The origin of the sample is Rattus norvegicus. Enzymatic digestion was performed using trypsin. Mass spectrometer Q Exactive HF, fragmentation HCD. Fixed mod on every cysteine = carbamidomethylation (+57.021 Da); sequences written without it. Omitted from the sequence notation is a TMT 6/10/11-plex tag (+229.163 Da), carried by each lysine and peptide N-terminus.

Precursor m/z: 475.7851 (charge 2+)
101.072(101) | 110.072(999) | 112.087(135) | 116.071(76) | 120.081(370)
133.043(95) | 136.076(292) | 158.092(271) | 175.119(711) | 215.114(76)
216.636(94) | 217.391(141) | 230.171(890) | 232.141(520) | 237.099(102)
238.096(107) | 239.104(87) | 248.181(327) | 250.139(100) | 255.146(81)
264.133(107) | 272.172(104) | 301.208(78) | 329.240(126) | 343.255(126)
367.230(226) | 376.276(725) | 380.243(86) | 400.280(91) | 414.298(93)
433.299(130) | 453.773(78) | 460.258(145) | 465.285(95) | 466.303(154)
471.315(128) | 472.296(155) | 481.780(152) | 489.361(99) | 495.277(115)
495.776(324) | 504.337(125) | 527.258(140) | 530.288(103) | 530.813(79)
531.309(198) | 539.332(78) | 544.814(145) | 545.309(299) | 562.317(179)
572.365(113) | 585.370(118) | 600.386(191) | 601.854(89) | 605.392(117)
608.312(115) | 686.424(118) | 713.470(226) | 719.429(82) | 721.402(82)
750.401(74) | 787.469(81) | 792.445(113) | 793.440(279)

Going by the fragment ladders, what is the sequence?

With a charge of 2+, the precursor at m/z 475.7851 amounts to 949.556 Da as a neutral molecule.

y ions in order from the C-terminus, measured from water plus a proton (19.018):
y1 175.119: +156.101 = R
y2 232.141: +57.022 = G
y? 608.312: +376.171 = residues left unassigned
What remains between the final y ion and the whole peptide (MH+)? 342.25 = L/I with the terminal +229.16

Reading from the N-terminal end, the b series starts at a proton (1.007):
b1 343.255: +342.248 = L/I with the terminal +229.16
b2 414.298: +71.043 = A
b3 471.315: +57.017 = G
b4 572.365: +101.050 = T
b5 719.429: +147.064 = F
From the final b ion to the full peptide (MH+, water subtracted): 213.12 = a gap that may be G + R, or N + V (this step gives no order)

Result: LAGTFGR, 949.555 Da (calculated). These steps cannot tell L from I.

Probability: 98%
Assigned peaks: 112.09 -> immonium R-NH3, 120.08 -> immonium F, 158.09 -> y1-NH3, 175.12 -> y1, 215.11 -> y2-NH3, 230.17 -> cleaved tag, 232.14 -> y2, 343.26 -> b1, 414.30 -> b2, 471.32 -> b3, 572.37 -> b4, 608.31 -> y6, 719.43 -> b5